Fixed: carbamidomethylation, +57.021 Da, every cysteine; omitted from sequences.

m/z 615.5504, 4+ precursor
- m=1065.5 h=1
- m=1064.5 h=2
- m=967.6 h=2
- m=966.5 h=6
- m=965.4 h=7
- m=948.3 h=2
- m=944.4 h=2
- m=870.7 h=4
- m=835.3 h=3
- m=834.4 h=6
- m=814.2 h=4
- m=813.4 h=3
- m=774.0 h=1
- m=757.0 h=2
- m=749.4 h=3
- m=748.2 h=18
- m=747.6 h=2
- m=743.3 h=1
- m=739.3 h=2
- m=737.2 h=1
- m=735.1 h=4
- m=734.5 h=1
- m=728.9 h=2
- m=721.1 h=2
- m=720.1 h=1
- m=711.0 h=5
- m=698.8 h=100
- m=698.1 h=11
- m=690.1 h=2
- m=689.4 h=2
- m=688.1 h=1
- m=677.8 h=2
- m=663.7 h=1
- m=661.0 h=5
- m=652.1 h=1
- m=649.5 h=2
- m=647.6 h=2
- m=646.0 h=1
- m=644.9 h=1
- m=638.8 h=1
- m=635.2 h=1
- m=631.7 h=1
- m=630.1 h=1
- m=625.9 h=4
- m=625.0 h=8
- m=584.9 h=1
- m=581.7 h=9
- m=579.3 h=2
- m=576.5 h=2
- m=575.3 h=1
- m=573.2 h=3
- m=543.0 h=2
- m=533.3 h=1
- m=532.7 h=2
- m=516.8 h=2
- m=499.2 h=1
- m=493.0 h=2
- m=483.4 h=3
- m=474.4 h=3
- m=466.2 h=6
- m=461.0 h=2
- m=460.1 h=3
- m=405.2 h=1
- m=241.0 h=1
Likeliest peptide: [+42.0106]-DTANEFNMVFSEIPLRLFHH
How sure: 0.80
Competing matches: -
Observed mass: 2458.172 Da
Annotation:
- 516.8: y8(2+)
- 581.7: y9(2+)
- 625.0: y10(2+)
- 698.8: y11(2+)
- 748.2: y12(2+)
- 813.4: y13(2+)
- 870.7: y14(2+)
- 573.2: b5
- 834.4: b7
- 965.4: b8
- 1064.5: b9
- 835.3: b7 iso1
- 966.5: b8 iso1
- 1065.5: b9 iso1

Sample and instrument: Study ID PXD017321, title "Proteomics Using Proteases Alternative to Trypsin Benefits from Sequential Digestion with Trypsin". Species sampled: Schizosaccharomyces pombe OY26. Fragmentation: CID; instrument: LTQ Orbitrap Elite. MS2 resolution: low (0.5 m/z tolerance).